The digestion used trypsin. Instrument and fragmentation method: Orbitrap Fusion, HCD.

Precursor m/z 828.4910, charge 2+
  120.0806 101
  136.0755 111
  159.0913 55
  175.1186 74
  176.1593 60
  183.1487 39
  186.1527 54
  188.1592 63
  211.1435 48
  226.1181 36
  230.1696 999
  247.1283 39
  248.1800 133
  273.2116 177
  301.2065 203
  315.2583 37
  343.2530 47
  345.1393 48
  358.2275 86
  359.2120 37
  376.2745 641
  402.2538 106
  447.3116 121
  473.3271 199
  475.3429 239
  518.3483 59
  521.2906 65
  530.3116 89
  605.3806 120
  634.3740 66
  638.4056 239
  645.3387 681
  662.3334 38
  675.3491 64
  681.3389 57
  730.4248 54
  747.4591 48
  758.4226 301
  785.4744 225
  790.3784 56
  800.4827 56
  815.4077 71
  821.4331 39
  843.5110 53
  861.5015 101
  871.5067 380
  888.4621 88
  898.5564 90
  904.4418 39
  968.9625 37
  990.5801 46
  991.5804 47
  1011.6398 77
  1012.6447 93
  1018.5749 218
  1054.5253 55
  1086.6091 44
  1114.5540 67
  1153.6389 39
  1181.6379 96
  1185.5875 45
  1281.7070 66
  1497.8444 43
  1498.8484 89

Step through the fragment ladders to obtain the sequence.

In neutral form, the 2+ precursor at m/z 828.4910 has a mass of 1654.967 Da.

y series, read from the C-terminus, beginning at water plus a proton (19.018):
y1 376.2745: +357.2567 = K(+229.16)
y2 475.3429: +99.0684 = V
y3 638.4056: +163.0627 = Y
y4 785.4744: +147.0688 = F
y5 898.5564: +113.0820 = L/I
y6 1011.6398: +113.0834 = L/I
Subtract the last y ion from the whole peptide (MH+): 644.33 = a stretch that the mass alone does not identify

Reading from the N-terminal end, the b series starts at a proton (1.007):
b1 301.2065: +300.1992 = A with the terminal +229.16
b2 402.2538: +101.0473 = T
b3 530.3116: +128.0578 = Q
b4 645.3387: +115.0271 = D
b5 758.4226: +113.0839 = L/I
b6 871.5067: +113.0841 = L/I
b7 1018.5749: +147.0682 = F
b8 1181.6379: +163.0630 = Y
From the end of the b ladder to the whole peptide (MH+, less water): 456.33 = a gap consistent with K(+229.16) + V

The peptide assignment is [+229.1629]-ATQDLLFYVK[+229.1629], for which the calculated mass is 1654.970 Da. The mass differences alone cannot distinguish L from I.

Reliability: secure
Interpreted peaks:
120.0806 → immonium F
136.0755 → immonium Y
230.1696 → tag ion
273.2116 → a1
301.2065 → b1
345.1393 → internal TQD
376.2745 → y1
402.2538 → b2
475.3429 → y2
530.3116 → b3
638.4056 → y3
645.3387 → b4
730.4248 → a5
758.4226 → b5
785.4744 → y4
843.5110 → a6
871.5067 → b6
898.5564 → y5
990.5801 → a7
991.5804 → a7 iso1
1011.6398 → y6
1012.6447 → y6 iso1
1018.5749 → b7
1153.6389 → a8
1181.6379 → b8